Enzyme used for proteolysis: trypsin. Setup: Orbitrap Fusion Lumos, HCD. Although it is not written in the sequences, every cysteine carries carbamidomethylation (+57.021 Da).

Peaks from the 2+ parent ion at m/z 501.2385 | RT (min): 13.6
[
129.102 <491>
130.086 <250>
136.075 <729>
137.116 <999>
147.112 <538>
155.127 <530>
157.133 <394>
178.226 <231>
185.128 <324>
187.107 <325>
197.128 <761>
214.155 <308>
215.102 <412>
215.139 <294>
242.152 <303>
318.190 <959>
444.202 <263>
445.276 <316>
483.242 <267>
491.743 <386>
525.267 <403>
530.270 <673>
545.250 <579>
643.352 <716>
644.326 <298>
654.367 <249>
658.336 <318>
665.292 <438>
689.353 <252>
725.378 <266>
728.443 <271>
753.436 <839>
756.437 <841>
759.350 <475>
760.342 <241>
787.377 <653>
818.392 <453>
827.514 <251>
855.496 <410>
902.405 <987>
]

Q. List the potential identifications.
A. VDELTCEK[Label:13C(6)15N(2)]
ID confidence: 0.99

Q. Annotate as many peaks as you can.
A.
- y1-H2O+, 137.116
- y7+, 902.405
- y6+, 787.377
- y4+, 545.250
- y1+, 155.127
- b2+, 215.102
- a2+, 187.107
- y5+, 658.336
- y3+, 444.202

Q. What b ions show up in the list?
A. b2.